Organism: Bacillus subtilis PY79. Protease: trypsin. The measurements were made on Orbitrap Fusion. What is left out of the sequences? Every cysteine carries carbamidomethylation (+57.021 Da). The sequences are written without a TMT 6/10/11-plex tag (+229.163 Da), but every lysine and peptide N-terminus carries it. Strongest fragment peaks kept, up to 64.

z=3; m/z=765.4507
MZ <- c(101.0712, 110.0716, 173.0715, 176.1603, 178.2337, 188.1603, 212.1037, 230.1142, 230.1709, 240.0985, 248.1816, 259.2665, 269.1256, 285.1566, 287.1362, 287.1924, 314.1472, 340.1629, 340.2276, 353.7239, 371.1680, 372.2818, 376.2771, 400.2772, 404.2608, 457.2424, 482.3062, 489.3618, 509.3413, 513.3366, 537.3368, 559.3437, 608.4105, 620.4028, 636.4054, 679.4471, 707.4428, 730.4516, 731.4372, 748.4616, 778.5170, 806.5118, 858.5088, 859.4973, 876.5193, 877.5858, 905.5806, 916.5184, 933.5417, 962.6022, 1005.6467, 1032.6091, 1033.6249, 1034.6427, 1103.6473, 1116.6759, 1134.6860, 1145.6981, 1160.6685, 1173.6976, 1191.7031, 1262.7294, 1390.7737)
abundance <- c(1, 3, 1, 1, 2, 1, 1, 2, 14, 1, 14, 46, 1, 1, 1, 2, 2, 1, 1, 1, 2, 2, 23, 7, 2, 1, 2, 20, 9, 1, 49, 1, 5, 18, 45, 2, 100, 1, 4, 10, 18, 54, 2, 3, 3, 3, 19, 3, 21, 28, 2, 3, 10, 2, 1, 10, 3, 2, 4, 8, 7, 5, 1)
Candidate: GLHVAVVGATGAVGQQMLK [99%]
Share of listed intensity explained: 83%
Cleavages seen: 17 of 18
Source protein: Aspartate-semialdehyde dehydrogenase (asd, Q04797)
Position in protein: 4-22
Order taken from the database: A9-T10
Identified fragments:
101.0712: Imm-Q
110.0716: Imm-H
212.1037: int GAT-H2O
230.1142: int GAT
230.1709: cleaved tag
285.1566: int VGQ
287.1362: int GATG
287.1924: b1
314.1472: int GQQ
372.2818: a2
376.2771: y1
400.2772: b2
489.3618: y2
509.3413: a3
537.3368: b3
608.4105: a4
620.4028: y3
636.4054: b4
679.4471: a5
707.4428: b5
730.4516: y4-H2O
731.4372: y4-NH3
748.4616: y4
778.5170: a6
806.5118: b6
859.4973: y5-NH3
876.5193: y5
877.5858: a7
905.5806: b7
916.5184: y6-NH3
933.5417: y6
962.6022: b8
1032.6091: y7
1103.6473: y8
1116.6759: b10-H2O
1134.6860: b10
1160.6685: y9
1173.6976: b11-H2O
1191.7031: b11